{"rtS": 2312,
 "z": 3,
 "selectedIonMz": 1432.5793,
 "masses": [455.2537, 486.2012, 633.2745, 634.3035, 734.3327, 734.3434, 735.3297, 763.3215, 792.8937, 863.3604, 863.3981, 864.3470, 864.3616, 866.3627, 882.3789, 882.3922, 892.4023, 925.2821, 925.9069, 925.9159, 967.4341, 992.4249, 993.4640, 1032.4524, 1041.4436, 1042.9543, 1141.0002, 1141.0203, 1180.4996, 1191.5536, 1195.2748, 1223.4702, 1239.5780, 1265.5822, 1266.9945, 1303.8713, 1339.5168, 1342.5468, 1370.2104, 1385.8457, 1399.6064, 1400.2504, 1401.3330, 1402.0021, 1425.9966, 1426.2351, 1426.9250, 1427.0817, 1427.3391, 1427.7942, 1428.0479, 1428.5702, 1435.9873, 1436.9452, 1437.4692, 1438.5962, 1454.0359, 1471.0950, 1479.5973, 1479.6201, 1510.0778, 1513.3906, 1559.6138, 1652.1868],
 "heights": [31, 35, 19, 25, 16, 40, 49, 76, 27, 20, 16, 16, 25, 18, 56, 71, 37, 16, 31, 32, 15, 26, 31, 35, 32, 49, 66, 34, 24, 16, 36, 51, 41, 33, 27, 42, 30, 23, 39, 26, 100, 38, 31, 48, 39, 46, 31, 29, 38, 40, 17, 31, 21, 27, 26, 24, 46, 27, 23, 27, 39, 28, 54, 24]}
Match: LSSSEETESTQC(cam)C(cam)PGS(ph)PVAQTESPC(cam)DLSSIVEEENTDR
Posterior probability: 40%
Runners-up: LSSSEETESTQC(cam)C(cam)PGSPVAQT(ph)ESPC(cam)DLSSIVEEENTDR (5%); LSSSEETESTQC(cam)C(cam)PGSPVAQTES(ph)PC(cam)DLSSIVEEENTDR (5%)
Fragment assignments, taking the likeliest candidate: 633.2745 (b6); 734.3327 (b7); 763.3215 (y6); 863.3604 (b8); 882.3922 (y15++); 925.9069 (y16++); 1032.4524 (y18-NH3++); 1191.5536 (y10); 1339.5168 (b12); 1426.9250 (parent-NH3+++)

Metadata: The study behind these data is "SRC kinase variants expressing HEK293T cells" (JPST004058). This one is from Homo sapiens. Sample details: strain: HEK293T; material: cell lysate; extract: TiO2 phosphopeptide enrichment. Digest: trypsin.